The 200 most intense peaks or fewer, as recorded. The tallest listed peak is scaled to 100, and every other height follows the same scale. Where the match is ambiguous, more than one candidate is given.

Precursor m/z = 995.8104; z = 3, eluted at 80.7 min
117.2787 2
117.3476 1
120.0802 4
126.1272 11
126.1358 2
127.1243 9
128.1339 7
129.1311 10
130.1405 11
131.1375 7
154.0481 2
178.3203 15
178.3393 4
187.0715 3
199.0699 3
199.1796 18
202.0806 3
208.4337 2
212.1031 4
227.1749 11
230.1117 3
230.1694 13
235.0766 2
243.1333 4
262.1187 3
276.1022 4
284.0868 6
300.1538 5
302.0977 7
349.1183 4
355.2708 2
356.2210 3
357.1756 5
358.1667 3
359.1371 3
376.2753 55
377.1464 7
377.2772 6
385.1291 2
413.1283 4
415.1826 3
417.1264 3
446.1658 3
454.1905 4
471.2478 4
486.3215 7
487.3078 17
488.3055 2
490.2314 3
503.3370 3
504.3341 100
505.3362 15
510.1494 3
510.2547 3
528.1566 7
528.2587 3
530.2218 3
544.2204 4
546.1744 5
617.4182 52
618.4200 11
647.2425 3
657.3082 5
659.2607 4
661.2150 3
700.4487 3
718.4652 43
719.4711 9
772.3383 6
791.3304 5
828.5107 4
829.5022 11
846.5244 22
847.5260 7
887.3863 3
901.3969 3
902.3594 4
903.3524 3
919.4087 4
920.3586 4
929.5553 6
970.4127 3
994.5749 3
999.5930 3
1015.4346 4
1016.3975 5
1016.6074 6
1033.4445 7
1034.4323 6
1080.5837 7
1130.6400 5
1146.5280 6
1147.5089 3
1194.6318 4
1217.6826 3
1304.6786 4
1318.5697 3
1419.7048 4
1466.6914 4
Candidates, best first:
1. LLEDGEDFNLGDALDSSNSM[Oxidation]QTIQK[TMT6plex] (0.99)
Modifications: oxidation on M20 and a TMT 6/10/11-plex tag on K25
Chemical formula: C122[13C]4H202N31[15N]O49S
Theoretical neutral mass: 2984.4124 Da
Explained intensity: 80%
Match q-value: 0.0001
Protein's organism: Homo sapiens
Ion assignments: y1+ at 376.2753, y2+ at 504.3341, y3+ at 617.4182, y4+ at 718.4652, y5+ at 846.5244, y7+ at 1080.5837, y8+ at 1194.6318, b2+ at 227.1749, b3+ at 356.2210, b4+ at 471.2478, b6+ at 657.3082, b7+ at 772.3383, b8+ at 919.4087, b9+ at 1033.4445, b10+ at 1146.5280, b12+ at 1318.5697, y2-H2O+ at 486.3215, y2-NH3+ at 487.3078, y4-H2O+ at 700.4487, y5-H2O+ at 828.5107, y5-NH3+ at 829.5022, y6-CH4SO+ at 929.5553, y8-CH4SO+ at 1130.6400, y11-NH3+ at 1466.6914, b5-H2O+ at 510.2547, b8-H2O+ at 901.3969, b9-H2O+ at 1015.4346, a2+ at 199.1796, int GE at 187.0715, int SN at 202.0806, int QT-H2O at 212.1031, int QT at 230.1117, int SM[Oxidation] at 235.0766, int LE at 243.1333, int FN at 262.1187, int M[Oxidation]Q at 276.1022, int EDG-H2O at 284.0868, int DAL at 300.1538, int EDG at 302.0977, int NSM[Oxidation] at 349.1183, int LGDA at 357.1756, int DFN at 377.1464, int LEDG at 415.1826, int DGED at 417.1264, int DFNL at 490.2314, imm(F) at 120.0802, intact tag at 230.1694, reporter ion at 126.1272, reporter ion at 126.1358, reporter ion at 127.1243, reporter ion at 128.1339, reporter ion at 129.1311, reporter ion at 130.1405, reporter ion at 131.1375, y1+ M+1 at 377.2772, y2+ M+1 at 505.3362, y3+ M+1 at 618.4200, y4+ M+1 at 719.4711, y5+ M+1 at 847.5260

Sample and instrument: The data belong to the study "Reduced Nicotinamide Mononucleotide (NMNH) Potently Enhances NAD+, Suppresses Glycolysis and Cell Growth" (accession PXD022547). This sample is of Homo sapiens origin. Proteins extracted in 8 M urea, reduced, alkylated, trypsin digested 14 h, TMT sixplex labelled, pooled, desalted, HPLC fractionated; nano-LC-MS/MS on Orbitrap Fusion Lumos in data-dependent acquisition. Digested with trypsin. MS instrument: Orbitrap Fusion Lumos | fragmentation: HCD.